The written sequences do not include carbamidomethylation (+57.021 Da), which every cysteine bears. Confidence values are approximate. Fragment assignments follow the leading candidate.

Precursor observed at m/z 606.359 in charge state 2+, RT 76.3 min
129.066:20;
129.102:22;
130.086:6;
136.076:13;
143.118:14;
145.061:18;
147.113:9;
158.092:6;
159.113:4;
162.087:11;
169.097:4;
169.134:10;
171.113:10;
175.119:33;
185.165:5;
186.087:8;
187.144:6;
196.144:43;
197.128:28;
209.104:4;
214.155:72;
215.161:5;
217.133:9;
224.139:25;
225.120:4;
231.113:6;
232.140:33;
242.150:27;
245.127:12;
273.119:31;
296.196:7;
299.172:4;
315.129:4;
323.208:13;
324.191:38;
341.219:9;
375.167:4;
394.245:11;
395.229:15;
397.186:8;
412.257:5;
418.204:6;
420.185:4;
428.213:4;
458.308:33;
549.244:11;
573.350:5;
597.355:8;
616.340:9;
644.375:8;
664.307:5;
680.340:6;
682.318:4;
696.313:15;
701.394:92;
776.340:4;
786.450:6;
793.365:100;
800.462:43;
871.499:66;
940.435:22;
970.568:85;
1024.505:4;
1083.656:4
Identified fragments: 175.119 y1 +R | 458.308 y4 +ALV | 644.375 y6 +AD | 701.394 y7 +G | 800.462 y8 +V | 871.499 y9 +A | 970.568 y10 +V | 1083.656 y11 +I | 242.150 b2 +QI | 341.219 b3 +V | 412.257 b4 +A | 158.092 y1-NH3 | 224.139 b2-H2O | 225.120 b2-NH3 | 323.208 b3-H2O | 324.191 b3-NH3 | 394.245 b4-H2O | 395.229 b4-NH3 | 214.155 a2 | 597.355 p-H2O++ | 129.066 internal GA | 143.118 internal VA-CO | 171.113 internal VA | 299.172 internal AVGA | 315.129 internal GADA | 215.161 a2 iso1
Plausible peptides:
- QIVAVGADALVR, very high, 99%
Modifications: none; Elemental formula: C53H94N16O16; Theoretical neutral mass: 1210.7034 Da; Bonds covered: 8 of 11; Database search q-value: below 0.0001; Source protein: Peptidase required for the maturation and secretion of the antibiotic peptide MccB17 (pmbA, Q1LK79); Location: 426-437; Precursor neutral mass: 1210.703 Da

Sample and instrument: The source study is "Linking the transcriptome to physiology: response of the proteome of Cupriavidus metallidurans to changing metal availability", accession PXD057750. The sample under study is from Cupriavidus metallidurans CH34. Ultrasonication, ultracentrifugation into soluble and membrane fractions, SP3 digestion with trypsin/Lys-C, C18 cleanup; 180 min nanoLC gradient, Orbitrap Exploris 480 with FAIMS, label-free. Experimental condition: medium: Tris-buffered mineral salt medium with sodium gluconate. Digestion was done with trypsin. Spectra were recorded on Orbitrap Exploris 480 using HCD fragmentation.